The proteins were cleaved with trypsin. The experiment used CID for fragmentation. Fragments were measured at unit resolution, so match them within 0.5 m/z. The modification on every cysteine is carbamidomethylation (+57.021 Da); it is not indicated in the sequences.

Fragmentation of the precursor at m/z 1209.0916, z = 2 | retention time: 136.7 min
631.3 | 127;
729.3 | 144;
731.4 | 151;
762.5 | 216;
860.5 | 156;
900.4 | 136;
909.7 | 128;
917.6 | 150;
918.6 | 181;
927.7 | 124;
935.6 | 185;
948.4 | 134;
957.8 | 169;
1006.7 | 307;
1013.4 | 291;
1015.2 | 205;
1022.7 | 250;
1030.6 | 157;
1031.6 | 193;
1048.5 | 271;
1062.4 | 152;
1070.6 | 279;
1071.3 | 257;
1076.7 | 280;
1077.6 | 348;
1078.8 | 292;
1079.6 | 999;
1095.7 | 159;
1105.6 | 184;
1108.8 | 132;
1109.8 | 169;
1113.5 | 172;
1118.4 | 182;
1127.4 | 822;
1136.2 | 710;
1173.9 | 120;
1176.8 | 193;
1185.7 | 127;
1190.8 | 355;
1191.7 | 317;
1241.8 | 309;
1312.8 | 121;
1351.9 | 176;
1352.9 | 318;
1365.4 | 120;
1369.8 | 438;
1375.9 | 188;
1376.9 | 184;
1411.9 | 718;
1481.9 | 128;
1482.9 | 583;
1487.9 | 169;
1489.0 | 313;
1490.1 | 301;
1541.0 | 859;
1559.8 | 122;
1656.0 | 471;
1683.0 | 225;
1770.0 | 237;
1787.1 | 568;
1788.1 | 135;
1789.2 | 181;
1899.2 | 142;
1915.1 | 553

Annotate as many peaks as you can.
y6 = 762.5, y8 = 1006.7, y9 = 1105.6, y10 = 1241.8, y11 = 1369.8, y12 = 1482.9, y14 = 1683.0, y15 = 1770.0, y16 = 1899.2, y18^2 = 1095.7, b8 = 935.6, b9 = 1048.5, b10 = 1176.8, b11 = 1312.8, b12 = 1411.9, b13 = 1541.0, b14 = 1656.0, b15 = 1787.1, b16 = 1915.1, b17^2 = 1015.2, b18^2 = 1079.6, b19^2 = 1136.2, y7-NH3 = 860.5, y17-H2O^2 = 1022.7, b8-H2O = 917.6, b8-NH3 = 918.6, b9-H2O = 1030.6, b9-NH3 = 1031.6, b5-NH3 or y5 = 631.3, b15 M+1 = 1788.1

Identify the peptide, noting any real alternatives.
LNQYESSLIQK[+8.0142]VEDMQNELQ
Chance of being right: 0.99

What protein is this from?
N5-carboxyaminoimidazole ribonucleotide mutase (purE, A0A0H3K7Y1), residues 141 to 160.

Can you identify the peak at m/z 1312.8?
For m/z 1312.8, the assignment is b11: the first 11 residues (LNQYESSLIQK), charge 1+.

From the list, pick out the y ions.
y6, y8, y9, y10, y11, y12, y14, y15, y16 and y18.